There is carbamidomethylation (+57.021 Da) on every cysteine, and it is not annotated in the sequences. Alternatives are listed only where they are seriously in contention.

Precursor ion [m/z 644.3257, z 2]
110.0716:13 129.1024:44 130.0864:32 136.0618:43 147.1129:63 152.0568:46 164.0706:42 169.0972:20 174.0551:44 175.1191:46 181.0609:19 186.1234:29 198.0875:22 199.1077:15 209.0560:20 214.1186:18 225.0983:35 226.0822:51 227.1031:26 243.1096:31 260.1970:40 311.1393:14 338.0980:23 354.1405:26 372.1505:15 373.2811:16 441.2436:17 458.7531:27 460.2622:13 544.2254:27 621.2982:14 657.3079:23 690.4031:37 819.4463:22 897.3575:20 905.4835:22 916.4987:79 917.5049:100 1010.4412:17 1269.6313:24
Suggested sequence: QNEPESTEILK (prob. 0.99)
Calculated mass: 1286.6354 Da; Precursor error: +1.1 ppm; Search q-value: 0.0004; Neutral mass: 1286.637 Da; Residues whose order the peaks leave open: Q1-N2, S6-E8
Identified fragments:
110.0716 13 ?
129.1024 44 y1-18
130.0864 32 y1-17
136.0618 43 ?
147.1129 63 y1
152.0568 46 ?
164.0706 42 ?
169.0972 20 ?
174.0551 44 ?
175.1191 46 ?
181.0609 19 ?
186.1234 29 ?
198.0875 22 ?
199.1077 15 internal-EP-28
209.0560 20 ?
214.1186 18 ?
225.0983 35 b2-18
226.0822 51 b2-17
227.1031 26 internal-EP
243.1096 31 b2
260.1970 40 y2
311.1393 14 ?
338.0980 23 ?
354.1405 26 b3-18
372.1505 15 b3
373.2811 16 y3
441.2436 17 ?
458.7531 27 y8^2+
460.2622 13 ?
544.2254 27 internal-PESTE
621.2982 14 ?
657.3079 23 internal-PESTEI
690.4031 37 y6
819.4463 22 y7
897.3575 20 b8-18
905.4835 22 ?
916.4987 79 y8
917.5049 100 ?
1010.4412 17 b9-18
1269.6313 24 ?

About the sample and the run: The study covers Spodoptera frugiperda and Trichoplusia ni. Conditions of this sample: strain: Sf21; material: cells; extract: tryptic peptides, high pH reversed-phase prefractionated; method: MaxQuant Andromeda peak list, HCD FTMS. The protein sample was treated with trypsin for digestion. Fragment peaks have been charge-reduced to 1+ wherever their charge could be determined.